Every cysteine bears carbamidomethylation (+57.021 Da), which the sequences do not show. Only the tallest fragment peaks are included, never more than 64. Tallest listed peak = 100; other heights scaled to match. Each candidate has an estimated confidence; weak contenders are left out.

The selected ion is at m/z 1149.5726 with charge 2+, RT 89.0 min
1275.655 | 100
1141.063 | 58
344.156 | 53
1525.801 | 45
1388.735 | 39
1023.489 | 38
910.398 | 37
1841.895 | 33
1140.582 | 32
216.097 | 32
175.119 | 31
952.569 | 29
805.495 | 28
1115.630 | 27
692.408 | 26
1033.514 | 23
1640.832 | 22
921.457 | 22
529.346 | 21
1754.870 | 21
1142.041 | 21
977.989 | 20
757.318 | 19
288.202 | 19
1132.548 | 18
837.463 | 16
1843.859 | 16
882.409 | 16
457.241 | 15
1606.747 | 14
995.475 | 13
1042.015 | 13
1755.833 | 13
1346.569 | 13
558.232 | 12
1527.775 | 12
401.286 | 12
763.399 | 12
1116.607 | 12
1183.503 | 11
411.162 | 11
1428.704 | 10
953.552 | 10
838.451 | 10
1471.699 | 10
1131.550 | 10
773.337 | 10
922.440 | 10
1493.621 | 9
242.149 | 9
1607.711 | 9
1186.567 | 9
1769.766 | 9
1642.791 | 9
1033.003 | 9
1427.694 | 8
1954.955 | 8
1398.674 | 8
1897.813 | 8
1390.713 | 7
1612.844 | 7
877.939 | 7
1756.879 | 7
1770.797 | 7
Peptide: SQQLSNDHICYFLYQILR (99%)
Elemental formula: C103H156N28O30S
Backbone bonds with an ion: 16 of 17
Organism: Mus musculus
Residues the ladder does not order: S1-Q2
Peak labels:
175.119  y1
288.202  y2
401.286  y3
529.346  y4
692.408  y5
805.495  y6
952.569  y7
1115.630  y8
1275.655  y9
1388.735  y10
1525.801  y11
763.399  y11++
1640.832  y12
1754.870  y13
877.939  y13++
1841.895  y14
921.457  y14++
1954.955  y15
977.989  y15++
1042.015  y16++
216.097  b2
344.156  b3
457.241  b4
773.337  b7
910.398  b8
1023.489  b9
1183.503  b10
1346.569  b11
1493.621  b12
1606.747  b13
1769.766  b14
1033.003  y16-H2O++
1033.514  y16-NH3++
882.409  a8
1140.582  parent-H2O++
1141.063  parent-NH3++
242.149  int(QL)

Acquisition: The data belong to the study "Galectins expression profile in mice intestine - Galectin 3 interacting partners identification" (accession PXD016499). The sample comes from Mus musculus. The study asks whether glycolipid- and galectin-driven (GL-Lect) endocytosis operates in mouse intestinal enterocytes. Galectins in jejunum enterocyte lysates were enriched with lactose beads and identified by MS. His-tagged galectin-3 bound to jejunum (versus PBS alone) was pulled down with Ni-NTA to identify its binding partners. Sample details: strain: C57BL/6; material: jejunum enterocytes. For digestion, trypsin was used. Fragmentation was carried out by HCD.